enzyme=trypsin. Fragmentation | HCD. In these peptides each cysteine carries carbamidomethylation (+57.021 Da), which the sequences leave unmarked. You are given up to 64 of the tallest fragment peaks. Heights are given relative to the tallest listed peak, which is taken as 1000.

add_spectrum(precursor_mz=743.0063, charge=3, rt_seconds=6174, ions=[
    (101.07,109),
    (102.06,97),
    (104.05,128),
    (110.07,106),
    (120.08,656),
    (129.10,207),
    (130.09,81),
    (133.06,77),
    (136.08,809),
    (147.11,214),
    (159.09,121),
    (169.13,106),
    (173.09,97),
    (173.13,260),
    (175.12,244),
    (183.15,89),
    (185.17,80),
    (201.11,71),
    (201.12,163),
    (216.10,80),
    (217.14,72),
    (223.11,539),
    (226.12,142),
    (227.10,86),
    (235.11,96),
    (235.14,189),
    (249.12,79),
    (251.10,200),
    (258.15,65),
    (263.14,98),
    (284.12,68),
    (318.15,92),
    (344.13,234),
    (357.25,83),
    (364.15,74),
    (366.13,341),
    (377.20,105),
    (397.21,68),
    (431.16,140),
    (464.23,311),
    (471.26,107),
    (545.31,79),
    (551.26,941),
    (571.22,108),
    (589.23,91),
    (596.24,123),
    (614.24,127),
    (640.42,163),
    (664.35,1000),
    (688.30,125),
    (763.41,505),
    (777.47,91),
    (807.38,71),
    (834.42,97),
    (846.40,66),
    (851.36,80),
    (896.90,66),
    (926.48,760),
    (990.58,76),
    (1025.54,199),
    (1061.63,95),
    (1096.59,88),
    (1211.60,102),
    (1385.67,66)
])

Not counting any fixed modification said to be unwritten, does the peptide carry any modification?
Negative.

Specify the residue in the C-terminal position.
The residue is arginine (R).

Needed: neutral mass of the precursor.
Mass (neutral) 2225.997 Da, computed as (m/z − 1.00728) × 3.

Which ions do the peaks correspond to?
y6 (664.35), y5 (551.26), imm Y (136.08), y8 (926.48), imm F (120.08), a2 (223.11), y7 (763.41), b3 (366.13), y4 (464.23), int(LS-28) (173.13), y1 (175.12), int(PMD) (344.13), b2 (251.10), y9 (1025.54), int(VY-28) (235.14), int(LS) (201.12), int(PMDS) (431.16), imm M (104.05), b5 (614.24), b5-18 (596.24), y3 (377.20), int(VY) (263.14), int(PMDSSA) (589.23), y10 (1096.59), int(FT) (249.12), int(DFT) (364.15), y15^2 (807.38), y13 (1385.67), int(SAV) (258.15)

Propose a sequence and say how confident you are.
#1 SYDFTPMDSSAVYVLSSMAR - firm